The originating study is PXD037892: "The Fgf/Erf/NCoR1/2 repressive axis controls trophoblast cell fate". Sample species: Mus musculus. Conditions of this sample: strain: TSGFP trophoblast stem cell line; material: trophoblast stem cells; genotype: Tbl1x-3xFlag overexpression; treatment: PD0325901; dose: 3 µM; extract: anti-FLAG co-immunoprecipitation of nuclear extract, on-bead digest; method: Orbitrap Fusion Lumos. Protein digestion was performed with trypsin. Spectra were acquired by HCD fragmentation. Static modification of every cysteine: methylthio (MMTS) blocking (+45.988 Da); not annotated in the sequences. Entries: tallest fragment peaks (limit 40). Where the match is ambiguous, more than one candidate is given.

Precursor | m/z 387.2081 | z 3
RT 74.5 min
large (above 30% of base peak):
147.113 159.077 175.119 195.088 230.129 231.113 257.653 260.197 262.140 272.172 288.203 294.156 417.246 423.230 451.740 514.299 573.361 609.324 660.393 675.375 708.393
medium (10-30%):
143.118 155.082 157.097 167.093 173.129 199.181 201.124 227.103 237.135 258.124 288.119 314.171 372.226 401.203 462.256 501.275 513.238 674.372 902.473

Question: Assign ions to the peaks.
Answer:
147.113 → y1
262.140 → y2
462.256 → y4
609.324 → y5
708.393 → y6
423.230 → y7++
902.473 → y8
451.740 → y8++
501.275 → y9++
159.077 → b2
294.156 → internal VGH

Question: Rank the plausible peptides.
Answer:
1. SAVGHVFSLDK (confidence 99%)

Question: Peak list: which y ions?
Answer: y1, y2, y4, y5, y6, y7, y8 and y9.

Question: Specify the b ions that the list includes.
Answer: b2.

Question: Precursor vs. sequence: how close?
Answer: Computed m/z 387.2084, giving -0.7 ppm error.

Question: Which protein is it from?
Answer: Protein virilizer homolog (Virma, A2AIV2), residues 809 to 819.